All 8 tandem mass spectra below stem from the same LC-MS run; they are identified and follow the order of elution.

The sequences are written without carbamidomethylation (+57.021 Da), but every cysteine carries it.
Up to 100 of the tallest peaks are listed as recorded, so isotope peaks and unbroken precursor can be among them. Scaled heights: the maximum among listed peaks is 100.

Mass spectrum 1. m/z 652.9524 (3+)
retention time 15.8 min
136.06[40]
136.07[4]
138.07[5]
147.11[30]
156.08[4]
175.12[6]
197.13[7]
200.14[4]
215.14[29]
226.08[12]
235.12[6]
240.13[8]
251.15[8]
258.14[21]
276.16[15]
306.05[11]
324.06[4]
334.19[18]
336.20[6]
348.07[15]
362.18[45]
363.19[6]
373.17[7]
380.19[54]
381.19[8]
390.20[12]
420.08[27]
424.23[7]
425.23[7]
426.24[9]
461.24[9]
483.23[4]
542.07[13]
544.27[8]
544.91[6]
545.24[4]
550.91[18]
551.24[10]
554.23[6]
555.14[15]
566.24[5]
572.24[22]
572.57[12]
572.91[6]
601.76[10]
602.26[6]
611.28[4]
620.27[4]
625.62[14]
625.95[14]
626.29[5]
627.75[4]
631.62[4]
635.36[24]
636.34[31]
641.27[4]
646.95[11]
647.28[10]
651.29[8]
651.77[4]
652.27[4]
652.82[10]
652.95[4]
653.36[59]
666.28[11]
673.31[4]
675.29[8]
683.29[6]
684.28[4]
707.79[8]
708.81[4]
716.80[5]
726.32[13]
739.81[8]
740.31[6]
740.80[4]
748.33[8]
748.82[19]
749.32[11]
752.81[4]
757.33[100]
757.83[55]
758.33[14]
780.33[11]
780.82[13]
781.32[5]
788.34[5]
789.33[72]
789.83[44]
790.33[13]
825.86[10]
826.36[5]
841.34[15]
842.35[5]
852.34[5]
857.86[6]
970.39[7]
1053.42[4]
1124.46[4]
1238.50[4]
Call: ELHPDRNQDDEM(ox)ANEK
Match confidence: 99%
Competing matches: n/a
Calculated mass: 1955.8279 Da | Backbone bonds with an ion: 10 of 15 | Stretches of unproven order: E1-L2, R6-D9, D10-E11
Fragment annotation: 147.11 [y1 +K], 276.16 [y2 +E], 390.20 [y3 +N], 461.24 [y4 +A], 852.34 [y7 +DEM(ox)], 683.29 [y11^2+], 740.80 [y12^2+ +D], 789.33 [y13^2+ +P], 857.86 [y14^2+ +H], 572.24 [y14^3+], 380.19 [b3 +ELH], 675.29 [b11^2+], 748.82 [b12^2+ +M(ox)], 841.34 [b14^2+ +AN], 258.14 [y2-H2O], 373.17 [y3-NH3], 673.31 [y6-CH4SO], 788.34 [y7-CH4SO], 651.29 [y11-CH4SO^2+], 708.81 [y12-CH4SO^2+], 757.33 [y13-CH4SO^2+], 780.33 [y13-H2O^2+], 780.82 [y13-NH3^2+], 825.86 [y14-CH4SO^2+], 362.18 [b3-H2O], 601.76 [b10-H2O^2+], 666.28 [b11-H2O^2+], 739.81 [b12-H2O^2+], 215.14 [a2], 631.62 [precursor-CH4SO^3+], 646.95 [precursor-H2O^3+], 652.95 [precursor^3+], 235.12 [internal-HP], 251.15 [internal-LH], 483.23 [internal-PDRN], 726.32 [internal-PDRNQD], 363.19 [b3-H2O isotope], 381.19 [b3 isotope], 572.57 [y14^3+ isotope], 572.91 [y14^3+ 2nd isotope], 602.26 [b10-H2O^2+ isotope], 647.28 [precursor-H2O^3+ isotope], 749.32 [b12^2+ isotope], 757.83 [y13-CH4SO^2+ isotope], 758.33 [y13-CH4SO^2+ 2nd isotope], 781.32 [y13-NH3^2+ isotope], 789.83 [y13^2+ isotope], 790.33 [y13^2+ 2nd isotope], 826.36 [y14-CH4SO^2+ isotope]

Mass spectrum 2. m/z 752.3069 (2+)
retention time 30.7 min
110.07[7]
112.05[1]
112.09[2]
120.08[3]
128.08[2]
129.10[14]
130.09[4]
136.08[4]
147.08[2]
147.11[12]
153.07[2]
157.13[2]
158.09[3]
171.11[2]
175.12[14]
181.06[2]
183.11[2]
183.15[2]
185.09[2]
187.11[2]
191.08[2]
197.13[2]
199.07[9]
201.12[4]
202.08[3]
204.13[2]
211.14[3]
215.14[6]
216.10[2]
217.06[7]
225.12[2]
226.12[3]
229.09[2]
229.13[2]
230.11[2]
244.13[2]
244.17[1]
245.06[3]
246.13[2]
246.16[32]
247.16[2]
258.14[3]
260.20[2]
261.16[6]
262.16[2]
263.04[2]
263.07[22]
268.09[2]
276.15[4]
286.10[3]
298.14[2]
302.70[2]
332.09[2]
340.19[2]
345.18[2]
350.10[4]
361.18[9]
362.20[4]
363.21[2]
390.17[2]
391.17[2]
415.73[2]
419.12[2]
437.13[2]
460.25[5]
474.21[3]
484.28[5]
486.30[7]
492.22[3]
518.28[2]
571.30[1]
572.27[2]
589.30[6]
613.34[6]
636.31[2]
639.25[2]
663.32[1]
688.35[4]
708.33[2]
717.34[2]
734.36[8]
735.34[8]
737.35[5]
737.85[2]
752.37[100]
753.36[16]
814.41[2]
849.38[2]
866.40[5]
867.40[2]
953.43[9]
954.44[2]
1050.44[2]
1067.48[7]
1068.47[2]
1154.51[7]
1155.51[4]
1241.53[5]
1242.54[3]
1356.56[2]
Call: M(ox)DSSNSNYEVDAR
Match confidence: 99%
Competing matches: n/a
Calculated mass: 1502.5944 Da | Backbone bonds with an ion: 11 of 12 | Stretches of unproven order: N7-Y8
Fragment annotation: 175.12 [y1 +R], 246.16 [y2 +A], 361.18 [y3 +D], 460.25 [y4 +V], 589.30 [y5 +E], 866.40 [y7 +NY], 953.43 [y8 +S], 1067.48 [y9 +N], 1154.51 [y10 +S], 1241.53 [y11 +S], 1356.56 [y12 +D], 263.07 [b2 +M(ox)D], 350.10 [b3 +S], 437.13 [b4 +S], 158.09 [y1-NH3], 229.13 [y2-NH3], 572.27 [y5-NH3], 849.38 [y7-NH3], 1050.44 [y9-NH3], 199.07 [b2-CH4SO], 245.06 [b2-H2O], 286.10 [b3-CH4SO], 332.09 [b3-H2O], 419.12 [b4-H2O], 202.08 [internal-SN], 112.09 [R-NH3 immonium], 136.08 [Y immonium], 247.16 [y2 isotope], 867.40 [y7 isotope], 954.44 [y8 isotope], 1155.51 [y10 isotope], 1242.54 [y11 isotope]

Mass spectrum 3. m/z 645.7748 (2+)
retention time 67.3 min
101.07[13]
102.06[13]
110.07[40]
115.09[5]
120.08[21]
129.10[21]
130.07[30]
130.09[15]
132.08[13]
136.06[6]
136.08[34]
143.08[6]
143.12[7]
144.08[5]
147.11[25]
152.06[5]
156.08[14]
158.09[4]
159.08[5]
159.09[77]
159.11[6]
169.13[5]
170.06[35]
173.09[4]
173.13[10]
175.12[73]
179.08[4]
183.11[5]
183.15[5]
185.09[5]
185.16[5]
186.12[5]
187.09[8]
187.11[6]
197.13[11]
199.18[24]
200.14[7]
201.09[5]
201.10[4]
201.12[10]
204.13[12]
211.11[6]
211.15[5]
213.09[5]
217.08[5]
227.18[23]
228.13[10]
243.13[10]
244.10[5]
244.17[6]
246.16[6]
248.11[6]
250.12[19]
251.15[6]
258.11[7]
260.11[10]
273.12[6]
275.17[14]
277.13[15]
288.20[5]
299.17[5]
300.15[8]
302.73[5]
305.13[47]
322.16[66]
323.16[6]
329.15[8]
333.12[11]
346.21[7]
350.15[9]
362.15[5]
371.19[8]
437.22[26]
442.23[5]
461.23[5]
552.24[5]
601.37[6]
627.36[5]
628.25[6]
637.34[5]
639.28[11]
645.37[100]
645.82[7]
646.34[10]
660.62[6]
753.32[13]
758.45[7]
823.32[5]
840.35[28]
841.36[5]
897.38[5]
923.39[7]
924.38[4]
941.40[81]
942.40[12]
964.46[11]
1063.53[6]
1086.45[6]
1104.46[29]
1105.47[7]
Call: WYTSNSDFDR
Match confidence: 99%
Competing matches: n/a
Calculated mass: 1289.5313 Da | Backbone bonds with an ion: 8 of 9 | Stretches of unproven order: F8-D9
Fragment annotation: 175.12 [y1 +R], 437.22 [y3 +FD], 552.24 [y4 +D], 639.28 [y5 +S], 753.32 [y6 +N], 840.35 [y7 +S], 941.40 [y8 +T], 1104.46 [y9 +Y], 350.15 [b2 +WY], 158.09 [y1-NH3], 273.12 [y2-NH3], 823.32 [y7-NH3], 923.39 [y8-H2O], 924.38 [y8-NH3], 1086.45 [y9-H2O], 322.16 [a2], 120.08 [F immonium], 136.08 [Y immonium], 159.09 [W immonium], 323.16 [a2 isotope], 841.36 [y7 isotope], 942.40 [y8 isotope]

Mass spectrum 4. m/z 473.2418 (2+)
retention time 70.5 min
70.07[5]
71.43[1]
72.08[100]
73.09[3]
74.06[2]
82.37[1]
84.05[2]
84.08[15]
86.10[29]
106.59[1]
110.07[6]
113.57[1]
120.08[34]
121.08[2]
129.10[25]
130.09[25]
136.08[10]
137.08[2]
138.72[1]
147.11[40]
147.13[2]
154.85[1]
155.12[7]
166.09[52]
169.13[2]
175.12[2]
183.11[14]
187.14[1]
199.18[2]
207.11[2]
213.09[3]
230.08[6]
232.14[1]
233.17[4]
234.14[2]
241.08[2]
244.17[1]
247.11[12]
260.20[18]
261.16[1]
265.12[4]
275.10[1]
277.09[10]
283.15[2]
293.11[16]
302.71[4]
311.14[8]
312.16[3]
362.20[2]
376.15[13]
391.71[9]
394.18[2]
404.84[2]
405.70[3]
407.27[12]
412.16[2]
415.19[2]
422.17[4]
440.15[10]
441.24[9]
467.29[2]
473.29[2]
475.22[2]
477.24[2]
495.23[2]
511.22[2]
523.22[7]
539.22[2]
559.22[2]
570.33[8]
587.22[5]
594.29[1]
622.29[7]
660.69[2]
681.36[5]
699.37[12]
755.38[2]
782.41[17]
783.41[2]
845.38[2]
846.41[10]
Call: VM(ox)EYFIK
Match confidence: 99%
Competing matches: n/a
Calculated mass: 944.4677 Da | Backbone bonds with an ion: 6 of 6 | Stretches of unproven order: none
Fragment annotation: 147.11 [y1 +K], 260.20 [y2 +I], 407.27 [y3 +F], 570.33 [y4 +Y], 699.37 [y5 +E], 846.41 [y6 +M(ox)], 247.11 [b2 +VM(ox)], 376.15 [b3 +E], 539.22 [b4 +Y], 129.10 [y1-H2O], 130.09 [y1-NH3], 681.36 [y5-H2O], 782.41 [y6-CH4SO], 415.19 [y6-NH3^2+], 183.11 [b2-CH4SO], 312.16 [b3-CH4SO], 475.22 [b4-CH4SO], 511.22 [a4], 441.24 [precursor-CH4SO^2+], 233.17 [internal-FI-CO], 261.16 [internal-FI], 265.12 [internal-EY-CO], 275.10 [internal-EY-H2O], 277.09 [internal-M(ox)E], 283.15 [internal-YF-CO], 293.11 [internal-EY], 311.14 [internal-YF], 440.15 [internal-M(ox)EY], 587.22 [internal-M(ox)EYF], 72.08 [V immonium], 84.05 [E-H2O immonium], 84.08 [K-NH3 immonium], 86.10 [L/I immonium], 120.08 [F immonium], 136.08 [Y immonium], 73.09 [V immonium isotope], 121.08 [F immonium isotope], 137.08 [Y immonium isotope], 783.41 [y6-CH4SO isotope]

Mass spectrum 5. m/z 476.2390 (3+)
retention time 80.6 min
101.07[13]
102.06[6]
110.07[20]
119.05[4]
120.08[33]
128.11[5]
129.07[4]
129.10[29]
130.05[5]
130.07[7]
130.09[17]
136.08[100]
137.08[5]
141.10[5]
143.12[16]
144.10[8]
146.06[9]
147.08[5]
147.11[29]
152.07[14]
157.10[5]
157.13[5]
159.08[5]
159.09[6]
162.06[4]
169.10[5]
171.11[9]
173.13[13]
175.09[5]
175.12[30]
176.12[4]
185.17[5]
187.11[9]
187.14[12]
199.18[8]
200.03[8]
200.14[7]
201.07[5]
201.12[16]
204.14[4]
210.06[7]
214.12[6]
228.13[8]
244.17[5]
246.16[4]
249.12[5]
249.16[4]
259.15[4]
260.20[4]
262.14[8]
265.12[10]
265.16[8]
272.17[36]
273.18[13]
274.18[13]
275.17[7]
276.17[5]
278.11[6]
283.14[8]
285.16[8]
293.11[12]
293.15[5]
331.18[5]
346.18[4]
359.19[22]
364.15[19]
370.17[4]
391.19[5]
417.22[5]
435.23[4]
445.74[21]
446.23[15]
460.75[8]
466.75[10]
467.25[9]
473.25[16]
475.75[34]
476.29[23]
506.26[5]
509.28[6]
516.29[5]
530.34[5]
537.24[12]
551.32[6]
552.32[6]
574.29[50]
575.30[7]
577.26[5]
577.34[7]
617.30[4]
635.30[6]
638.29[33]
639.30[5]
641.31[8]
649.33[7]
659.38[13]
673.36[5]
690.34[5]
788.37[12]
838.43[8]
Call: YEAVNLVTGSM(ox)AR
Match confidence: 99%
Competing matches: n/a
Calculated mass: 1425.6922 Da | Backbone bonds with an ion: 8 of 12 | Stretches of unproven order: Y1-E2, V4-N5, G9-M11
Fragment annotation: 175.12 [y1 +R], 246.16 [y2 +A], 537.24 [y5 +GSM(ox)], 638.29 [y6 +T], 293.11 [b2 +YE], 364.15 [b3 +A], 577.26 [b5 +VN], 690.34 [b6 +L], 473.25 [y5-CH4SO], 574.29 [y6-CH4SO], 673.36 [y7-CH4SO], 265.12 [a2], 285.16 [internal-AVN], 102.06 [E immonium], 136.08 [Y immonium], 137.08 [Y immonium isotope], 176.12 [y1 isotope], 575.30 [y6-CH4SO isotope], 639.30 [y6 isotope]

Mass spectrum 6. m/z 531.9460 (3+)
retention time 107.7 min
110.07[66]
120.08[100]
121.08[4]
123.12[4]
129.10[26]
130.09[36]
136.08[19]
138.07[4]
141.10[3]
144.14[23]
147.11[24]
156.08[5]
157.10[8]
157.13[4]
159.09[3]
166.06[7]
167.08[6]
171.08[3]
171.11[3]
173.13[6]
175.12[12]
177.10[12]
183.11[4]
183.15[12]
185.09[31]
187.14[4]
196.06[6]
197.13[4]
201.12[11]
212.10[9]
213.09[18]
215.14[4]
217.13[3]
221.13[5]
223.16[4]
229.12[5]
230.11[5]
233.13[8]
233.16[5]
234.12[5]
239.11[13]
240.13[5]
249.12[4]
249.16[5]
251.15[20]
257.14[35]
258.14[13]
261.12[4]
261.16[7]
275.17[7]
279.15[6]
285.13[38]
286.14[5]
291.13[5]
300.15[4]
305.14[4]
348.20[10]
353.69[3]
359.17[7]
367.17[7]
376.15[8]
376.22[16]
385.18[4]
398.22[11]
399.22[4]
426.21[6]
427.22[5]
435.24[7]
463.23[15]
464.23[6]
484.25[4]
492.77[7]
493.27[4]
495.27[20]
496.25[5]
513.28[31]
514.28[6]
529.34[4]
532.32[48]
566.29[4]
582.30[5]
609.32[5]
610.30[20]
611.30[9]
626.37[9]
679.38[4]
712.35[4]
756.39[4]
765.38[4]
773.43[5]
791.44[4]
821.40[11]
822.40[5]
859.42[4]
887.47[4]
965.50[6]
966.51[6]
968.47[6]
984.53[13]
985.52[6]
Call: DPIHFPNFIHTQK
Match confidence: 99%
Competing matches: n/a
Calculated mass: 1592.8100 Da | Backbone bonds with an ion: 10 of 12 | Stretches of unproven order: D1-P2, I3-H4
Fragment annotation: 147.11 [y1 +K], 275.17 [y2 +Q], 376.22 [y3 +T], 513.28 [y4 +H], 626.37 [y5 +I], 773.43 [y6 +F], 887.47 [y7 +N], 984.53 [y8 +P], 492.77 [y8^2+], 213.09 [b2 +DP], 463.23 [b4 +IH], 610.30 [b5 +F], 821.40 [b7 +PN], 968.47 [b8 +F], 129.10 [y1-H2O], 130.09 [y1-NH3], 495.27 [y4-H2O], 435.24 [y7-H2O^2+], 484.25 [y8-NH3^2+], 185.09 [a2], 582.30 [a5], 223.16 [internal-IH-CO], 230.11 [internal-TQ], 239.11 [internal-HT], 251.15 [internal-IH], 257.14 [internal-HF-CO], 285.13 [internal-HF], 348.20 [internal-PIH], 359.17 [internal-FPN], 367.17 [internal-HTQ], 398.22 [internal-IHF], 110.07 [H immonium], 120.08 [F immonium], 121.08 [F immonium isotope], 258.14 [internal-HF-CO isotope], 286.14 [internal-HF isotope], 399.22 [internal-IHF isotope], 464.23 [b4 isotope], 493.27 [y8^2+ isotope], 514.28 [y4 isotope], 611.30 [b5 isotope], 822.40 [b7 isotope], 985.52 [y8 isotope]

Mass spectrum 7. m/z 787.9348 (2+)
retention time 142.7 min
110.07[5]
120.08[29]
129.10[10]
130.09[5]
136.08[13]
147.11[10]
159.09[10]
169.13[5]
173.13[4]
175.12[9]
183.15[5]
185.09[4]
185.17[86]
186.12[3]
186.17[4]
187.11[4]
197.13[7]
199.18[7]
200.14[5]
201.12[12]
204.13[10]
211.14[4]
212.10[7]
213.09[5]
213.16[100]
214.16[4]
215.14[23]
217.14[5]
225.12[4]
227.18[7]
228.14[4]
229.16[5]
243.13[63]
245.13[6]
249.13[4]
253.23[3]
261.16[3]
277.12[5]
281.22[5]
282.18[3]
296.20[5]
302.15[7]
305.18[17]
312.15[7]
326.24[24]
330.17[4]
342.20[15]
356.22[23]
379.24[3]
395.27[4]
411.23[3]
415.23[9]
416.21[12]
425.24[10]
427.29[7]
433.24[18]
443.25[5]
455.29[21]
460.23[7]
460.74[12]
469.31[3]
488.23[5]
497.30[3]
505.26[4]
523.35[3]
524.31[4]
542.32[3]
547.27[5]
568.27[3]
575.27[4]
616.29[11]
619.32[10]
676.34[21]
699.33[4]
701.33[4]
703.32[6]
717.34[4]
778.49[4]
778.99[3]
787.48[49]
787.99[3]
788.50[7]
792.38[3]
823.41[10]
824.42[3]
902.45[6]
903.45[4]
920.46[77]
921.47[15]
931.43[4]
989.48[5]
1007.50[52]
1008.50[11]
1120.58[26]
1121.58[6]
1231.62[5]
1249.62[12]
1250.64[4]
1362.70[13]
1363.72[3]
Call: LVLELSPFGWQTGK
Match confidence: 99%
Competing matches: n/a
Calculated mass: 1573.8504 Da | Backbone bonds with an ion: 12 of 13 | Stretches of unproven order: L1-V2
Fragment annotation: 147.11 [y1 +K], 204.13 [y2 +G], 305.18 [y3 +T], 433.24 [y4 +Q], 619.32 [y5 +W], 676.34 [y6 +G], 823.41 [y7 +F], 920.46 [y8 +P], 460.74 [y8^2+], 1007.50 [y9 +S], 1120.58 [y10 +L], 1249.62 [y11 +E], 1362.70 [y12 +L], 213.16 [b2 +LV], 326.24 [b3 +L], 455.29 [b4 +E], 129.10 [y1-H2O], 130.09 [y1-NH3], 186.12 [y2-H2O], 187.11 [y2-NH3], 415.23 [y4-H2O], 416.21 [y4-NH3], 902.45 [y8-H2O], 989.48 [y9-H2O], 1231.62 [y11-H2O], 185.17 [a2], 427.29 [a4], 173.13 [internal-LS-CO], 185.09 [internal-SP], 201.12 [internal-LS], 215.14 [internal-LE-CO], 225.12 [internal-LE-H2O], 243.13 [internal-LE], 245.13 [internal-PF], 302.15 [internal-PFG], 312.15 [internal-ELS-H2O], 330.17 [internal-ELS], 342.20 [internal-VLE], 356.22 [internal-LEL], 443.25 [internal-LELS], 616.29 [internal-PFGWQ], 120.08 [F immonium], 159.09 [W immonium], 186.17 [a2 isotope], 214.16 [b2 isotope], 824.42 [y7 isotope], 903.45 [y8-H2O isotope], 921.47 [y8 isotope], 1008.50 [y9 isotope], 1121.58 [y10 isotope]

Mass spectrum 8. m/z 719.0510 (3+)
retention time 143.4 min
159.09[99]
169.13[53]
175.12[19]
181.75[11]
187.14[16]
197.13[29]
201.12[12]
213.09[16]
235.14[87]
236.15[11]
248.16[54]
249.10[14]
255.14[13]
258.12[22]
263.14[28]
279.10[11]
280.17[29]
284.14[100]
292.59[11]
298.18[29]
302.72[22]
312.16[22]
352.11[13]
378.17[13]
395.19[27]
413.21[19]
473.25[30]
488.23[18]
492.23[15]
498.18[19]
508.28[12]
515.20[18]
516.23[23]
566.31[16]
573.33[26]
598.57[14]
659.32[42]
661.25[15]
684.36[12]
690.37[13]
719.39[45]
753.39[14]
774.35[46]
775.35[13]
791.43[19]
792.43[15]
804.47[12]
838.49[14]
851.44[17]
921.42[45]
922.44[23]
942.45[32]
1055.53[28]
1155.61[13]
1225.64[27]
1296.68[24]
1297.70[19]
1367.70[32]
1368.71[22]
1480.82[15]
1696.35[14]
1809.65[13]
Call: VYDPVTLAAAVLHDVVEDTK
Match confidence: 99%
Competing matches: n/a
Calculated mass: 2154.1208 Da | Backbone bonds with an ion: 12 of 19 | Stretches of unproven order: V1-Y2, P4-V5, A10-V11, H13-D14, E17-D18, T19-K20
Fragment annotation: 248.16 [y2 +TK], 492.23 [y4 +ED], 690.37 [y6 +VV], 942.45 [y8 +HD], 1055.53 [y9 +L], 1225.64 [y11 +AV], 1296.68 [y12 +A], 1367.70 [y13 +A], 684.36 [y13^2+], 1480.82 [y14 +L], 791.43 [y15^2+ +T], 263.14 [b2 +VY], 378.17 [b3 +D], 235.14 [a2], 280.17 [internal-PVT-H2O], 298.18 [internal-PVT], 312.16 [internal-DPV], 413.21 [internal-DPVT], 236.15 [a2 isotope], 1297.70 [y12 isotope], 1368.71 [y13 isotope]

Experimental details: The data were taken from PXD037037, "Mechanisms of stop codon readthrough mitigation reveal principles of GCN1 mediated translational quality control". The study's record names Caenorhabditis elegans and Homo sapiens. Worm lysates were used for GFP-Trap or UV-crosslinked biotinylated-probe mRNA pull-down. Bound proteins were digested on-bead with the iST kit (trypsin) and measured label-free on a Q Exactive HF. Enzyme: trypsin. Instrument = Q Exactive HF; fragmentation = HCD.